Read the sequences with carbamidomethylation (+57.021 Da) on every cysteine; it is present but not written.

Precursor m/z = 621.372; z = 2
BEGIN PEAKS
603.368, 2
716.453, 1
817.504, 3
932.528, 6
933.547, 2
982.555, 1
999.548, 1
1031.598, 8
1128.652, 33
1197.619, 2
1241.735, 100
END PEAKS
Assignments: 603.368 (y4); 716.453 (y5); 817.504 (y6); 932.528 (y7); 1031.598 (y8); 1128.652 (y9); 982.555 (b8); 1241.735 (precursor)
Interpretation: IPVDTLEK(hib)LK, strong, 85%; or something else, very weak, 15%
Calculated monoisotopic mass: 1240.7279 Da | Share of listed intensity explained: 97% | Bond coverage: 7 of 9 | From protein: Complex I assembly factor ACAD9, mitochondrial (Acad9, Q8JZN5) | Measured neutral mass: 1240.729 Da | Stretches of unproven order: E7-K8, L9-K10

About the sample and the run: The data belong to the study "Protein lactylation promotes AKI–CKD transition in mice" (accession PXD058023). This one is from Mus musculus. Conditions of this sample: material: kidney. Proteolysis was carried out with trypsin. The spectra were recorded on timsTOF Pro. The peak lists were processed by MaxQuant, which moves fragments of known charge to their 1+ m/z.